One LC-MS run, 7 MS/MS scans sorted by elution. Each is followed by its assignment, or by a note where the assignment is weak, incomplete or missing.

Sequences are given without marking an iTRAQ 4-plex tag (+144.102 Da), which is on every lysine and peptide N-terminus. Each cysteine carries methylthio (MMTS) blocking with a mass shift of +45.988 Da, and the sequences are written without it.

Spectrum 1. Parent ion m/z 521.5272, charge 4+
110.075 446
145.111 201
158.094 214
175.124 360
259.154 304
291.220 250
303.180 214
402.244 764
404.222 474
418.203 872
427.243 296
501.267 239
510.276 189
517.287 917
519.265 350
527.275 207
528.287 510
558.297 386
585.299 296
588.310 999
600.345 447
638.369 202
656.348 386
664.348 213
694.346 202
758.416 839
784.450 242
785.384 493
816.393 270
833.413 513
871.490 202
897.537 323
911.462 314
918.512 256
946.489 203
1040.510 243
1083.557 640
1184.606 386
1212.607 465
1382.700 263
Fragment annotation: y3 +QVR at 402.24; y5 +AD at 588.31; y7 +GI at 758.42; y8 +L at 871.49; b2 +GT at 303.18; b3 +D at 418.20; b7 at 833.41; b8 +L at 946.49; b9 +H at 1083.56; b10 +E at 1212.61; b12 +LG at 1382.70; y1-NH3 at 158.09; y8-H2O++ at 427.24; b7-NH3 at 816.39; a8 at 918.51; a10 at 1184.61
Peptide: GTDTTGRLHELGIADQVR
Assignment confidence: almost certain
Runners-up: none in contention

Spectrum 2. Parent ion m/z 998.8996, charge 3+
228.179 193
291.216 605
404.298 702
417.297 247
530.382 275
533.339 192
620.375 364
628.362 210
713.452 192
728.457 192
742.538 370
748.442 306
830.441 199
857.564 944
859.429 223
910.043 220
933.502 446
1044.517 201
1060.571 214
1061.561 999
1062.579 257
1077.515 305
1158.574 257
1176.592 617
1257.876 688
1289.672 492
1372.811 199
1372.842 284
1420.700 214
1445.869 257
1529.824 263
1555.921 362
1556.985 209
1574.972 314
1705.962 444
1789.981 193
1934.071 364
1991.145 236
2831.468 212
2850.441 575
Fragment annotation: y1 +K at 291.22; y2 +I at 404.30; y3 +E at 533.34; y4 +S at 620.38; y5 +Q at 748.44; y7 +GQ at 933.50; y9 +GA at 1061.56; y10 +D at 1176.59; y11 +I at 1289.67; y12 +M at 1420.70; b1 +K at 417.30; b2 +I at 530.38; b4 +VI at 742.54; b5 +D at 857.56; b8 +KEN at 1372.84; b10 +TT at 1574.97; b11 +M at 1705.96; b12++ +I at 910.04; b13 +D at 1934.07; b14 +G at 1991.15; y9-NH3 at 1044.52; y10-H2O at 1158.57; b9-H2O++ at 728.46
Peptide: KIVIDKENTTMIDGAGQQSEIK
Assignment confidence: highly likely
Runners-up: none in contention

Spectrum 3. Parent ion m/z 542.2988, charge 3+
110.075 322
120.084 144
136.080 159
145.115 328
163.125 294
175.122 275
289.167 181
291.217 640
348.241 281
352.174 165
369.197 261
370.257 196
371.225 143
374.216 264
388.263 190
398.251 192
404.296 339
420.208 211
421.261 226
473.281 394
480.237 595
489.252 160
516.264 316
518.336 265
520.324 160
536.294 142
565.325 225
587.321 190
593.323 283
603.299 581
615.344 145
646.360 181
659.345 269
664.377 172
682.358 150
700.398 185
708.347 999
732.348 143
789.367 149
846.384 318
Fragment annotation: y1 +K at 291.22; y2 +G at 348.24; y4 +GL at 518.34; b3 +SAA at 374.22; b4 +V at 473.28; b6 +EG at 659.35; y5-NH3 at 664.38
Peptide: SAAVEGVSVYGLGK
Assignment confidence: highly likely
Runners-up: none in contention

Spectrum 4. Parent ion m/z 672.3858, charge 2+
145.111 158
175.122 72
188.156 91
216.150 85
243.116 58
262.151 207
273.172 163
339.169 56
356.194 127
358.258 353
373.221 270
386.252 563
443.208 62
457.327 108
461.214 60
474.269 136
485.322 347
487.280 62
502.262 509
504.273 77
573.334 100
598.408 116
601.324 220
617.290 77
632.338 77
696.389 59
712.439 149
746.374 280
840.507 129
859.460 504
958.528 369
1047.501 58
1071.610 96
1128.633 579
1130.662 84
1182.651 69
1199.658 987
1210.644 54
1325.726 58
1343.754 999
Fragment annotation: y1 +R at 175.12; y2 +S at 262.15; y4 +LE at 504.27; y5 +Q at 632.34; y6 +N at 746.37; y7 +L at 859.46; y8 +V at 958.53; y9 +L at 1071.61; y10 +G at 1128.63; b1 +A at 216.15; b2 +G at 273.17; b3 +L at 386.25; b4 +V at 485.32; b5 +L at 598.41; b6 +N at 712.44; b7 +Q at 840.51; a3 at 358.26; a4 at 457.33; int(LNQ) at 356.19; whole tag at 145.11
Peptide: AGLVLNQLESR
Assignment confidence: almost certain
Runners-up: none in contention

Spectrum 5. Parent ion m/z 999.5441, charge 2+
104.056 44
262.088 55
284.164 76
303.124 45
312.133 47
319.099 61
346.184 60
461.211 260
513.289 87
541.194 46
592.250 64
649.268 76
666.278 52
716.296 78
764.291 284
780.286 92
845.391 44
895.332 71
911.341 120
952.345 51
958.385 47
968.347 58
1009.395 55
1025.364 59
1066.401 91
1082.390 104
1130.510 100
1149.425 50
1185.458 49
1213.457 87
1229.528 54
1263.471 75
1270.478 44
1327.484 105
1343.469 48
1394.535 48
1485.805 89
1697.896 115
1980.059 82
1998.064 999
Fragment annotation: y16 at 1485.81; y18 +PD at 1697.90; b3 +RPD at 513.29
Peptide: RPDTSGLNLAAAGVALGDR
Assignment confidence: about even
Runners-up: none in contention

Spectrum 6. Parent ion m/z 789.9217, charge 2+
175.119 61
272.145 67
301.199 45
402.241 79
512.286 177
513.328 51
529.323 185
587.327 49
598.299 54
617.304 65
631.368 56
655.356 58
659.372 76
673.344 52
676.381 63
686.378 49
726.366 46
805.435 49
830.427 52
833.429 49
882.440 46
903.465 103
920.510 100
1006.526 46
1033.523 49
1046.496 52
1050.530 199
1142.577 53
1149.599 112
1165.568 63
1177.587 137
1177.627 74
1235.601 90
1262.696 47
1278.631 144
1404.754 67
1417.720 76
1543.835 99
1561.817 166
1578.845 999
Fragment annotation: y1 +R at 175.12; y3 +LN at 402.24; y7 at 903.47; y8 +F at 1050.53; y9 +D at 1165.57; y10 +L at 1278.63; b3 +RLD at 529.32; b4 +F at 676.38; b6 +LM at 920.51; b8 +QE at 1177.63; b10 +LN at 1404.75; y8-NH3 at 1033.52; b3-NH3 at 512.29; b4-NH3 at 659.37; p at 1578.85
Peptide: RLDFLMQELNR
Assignment confidence: almost certain
Runners-up: none in contention

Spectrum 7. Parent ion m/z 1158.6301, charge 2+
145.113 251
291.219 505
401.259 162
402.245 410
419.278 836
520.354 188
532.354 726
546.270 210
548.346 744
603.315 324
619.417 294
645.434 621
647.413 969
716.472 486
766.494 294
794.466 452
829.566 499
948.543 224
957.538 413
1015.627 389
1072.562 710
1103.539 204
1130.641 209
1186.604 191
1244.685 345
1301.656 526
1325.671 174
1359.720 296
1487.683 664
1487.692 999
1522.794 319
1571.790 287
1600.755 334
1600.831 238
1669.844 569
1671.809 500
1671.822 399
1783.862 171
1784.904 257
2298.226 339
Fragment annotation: y1 +K at 291.22; y2 +Q at 419.28; y3 +I at 532.35; y4 +L at 645.43; y5 +A at 716.47; y6 +L at 829.57; y8 +AD at 1015.63; y9 +D at 1130.64; y10 +N at 1244.69; y11 +D at 1359.72; y12 +Y at 1522.79; y13 +F at 1669.84; b2 +MK at 548.35; b3 +V at 647.41; b5 +FY at 957.54; b6 +D at 1072.56; b7 +N at 1186.60; b8 +D at 1301.66; b10 +AD at 1487.69; b12 +LA at 1671.82; b13 +L at 1784.90; y2-H2O at 401.26; y2-NH3 at 402.25; a2 at 520.35; a3 at 619.42
Peptide: MKVFYDNDADLALIQK
Assignment confidence: almost certain
Runners-up: none in contention

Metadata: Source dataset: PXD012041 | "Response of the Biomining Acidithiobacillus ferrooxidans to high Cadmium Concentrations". organism=Acidithiobacillus ferrooxidans ATCC 53993. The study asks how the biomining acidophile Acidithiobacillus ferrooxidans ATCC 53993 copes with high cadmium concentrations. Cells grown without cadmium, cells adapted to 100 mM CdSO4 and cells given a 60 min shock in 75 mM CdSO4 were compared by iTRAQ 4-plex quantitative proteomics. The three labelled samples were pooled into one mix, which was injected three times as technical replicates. Cells washed, sonicated; proteins precipitated, reduced (TCEP), alkylated (MMTS), trypsin-digested, iTRAQ 4-plex labelled (114 control, 115 adapted 100 mM CdSO4, 116 75 mM CdSO4 shock), pooled; nanoLC C18 250 min gradient, TripleTOF 5600 IDA. Sample details: strain: ATCC 53993; material: cells; itraq mix: control (114), adapted to 100 mM CdSO4 (115), 60 min shock in 75 mM CdSO4 (116). Digest: trypsin. Mass spectrometer: TripleTOF 5600.